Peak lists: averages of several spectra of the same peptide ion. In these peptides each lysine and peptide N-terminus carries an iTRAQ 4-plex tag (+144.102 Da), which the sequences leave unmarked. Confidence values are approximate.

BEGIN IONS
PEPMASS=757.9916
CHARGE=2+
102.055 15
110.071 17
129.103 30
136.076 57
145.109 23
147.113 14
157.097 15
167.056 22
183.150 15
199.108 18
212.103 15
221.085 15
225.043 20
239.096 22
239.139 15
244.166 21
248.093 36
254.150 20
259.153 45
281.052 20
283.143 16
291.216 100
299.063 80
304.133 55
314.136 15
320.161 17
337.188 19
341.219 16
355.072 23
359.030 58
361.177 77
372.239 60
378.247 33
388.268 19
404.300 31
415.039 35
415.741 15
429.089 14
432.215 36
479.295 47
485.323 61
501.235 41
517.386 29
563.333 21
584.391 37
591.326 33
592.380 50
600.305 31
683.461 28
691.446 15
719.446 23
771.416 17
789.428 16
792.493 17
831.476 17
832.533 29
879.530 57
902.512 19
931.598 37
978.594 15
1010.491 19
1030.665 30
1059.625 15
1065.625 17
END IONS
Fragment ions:
y1+	291.216
y2+	404.300
y3+	517.386
y5+	719.446
y6+	832.533
y7+	931.598
y8+	1030.665
b1+	259.153
b2+	372.239
b3+	485.323
b4+	584.391
b5+	683.461
intact tag	145.109
Best match: NIIVVLSDLIK
Assignment confidence: confident
Formula: C65[13C]6H127N15[15N]2O18; Bond coverage: 9 of 10

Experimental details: Sample species: Plasmodium falciparum. Which fragmentation method? HCD.